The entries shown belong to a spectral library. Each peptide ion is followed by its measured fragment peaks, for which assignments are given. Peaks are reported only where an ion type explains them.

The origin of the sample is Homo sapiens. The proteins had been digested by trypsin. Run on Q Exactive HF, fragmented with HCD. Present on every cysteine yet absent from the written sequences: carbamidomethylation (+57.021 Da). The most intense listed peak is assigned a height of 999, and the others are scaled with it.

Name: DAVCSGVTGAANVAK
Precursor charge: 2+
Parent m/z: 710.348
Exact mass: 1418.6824
mz | intensity | ion
---: | ---: | ---:
731.405 | 999 | y8
187.071 | 877 | b2
974.529 | 838 | y11
129.102 | 815 | y1-H2O
887.498 | 639 | y10
286.141 | 632 | b3
1134.552 | 527 | y12
630.349 | 501 | y7
133.043 | 455 | immonium C(cam)
159.076 | 441 | a2
218.150 | 323 | y2
502.298 | 309 | y5
431.260 | 302 | y4
147.113 | 263 | y1
230.114 | 150 | int. TGA
143.081 | 111 | int. AA
130.086 | 108 | y1-NH3
258.145 | 102 | a3
713.392 | 102 | y8-H2O
830.463 | 101 | y9
305.090 | 99 | int. CSG
590.232 | 90 | b6
404.159 | 83 | int. VCSG
END
Conf.: secure, 99%

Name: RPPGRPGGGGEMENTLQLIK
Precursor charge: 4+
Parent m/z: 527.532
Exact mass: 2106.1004
mz | intensity | ion
---: | ---: | ---:
509.762 | 999 | b11++
575.285 | 276 | b12++
639.802 | 256 | b13++
147.113 | 226 | y1
696.821 | 133 | b14++
260.197 | 116 | y2
242.149 | 116 | int. LQ
829.508 | 113 | y7
614.423 | 109 | y5
738.346 | 101 | b15-H2O++
501.340 | 56 | y4
373.279 | 56 | y3
501.254 | 55 | b11-NH3++
445.242 | 52 | b10++
215.139 | 48 | int. TL
484.314 | 46 | y4-NH3
355.234 | 46 | int. LQL
343.197 | 43 | int. TLQ
747.349 | 38 | b15++
522.277 | 33 | int. PGRPGG
566.281 | 33 | b12-H2O++
197.128 | 28 | int. TL-H2O
END
Conf.: secure, 99%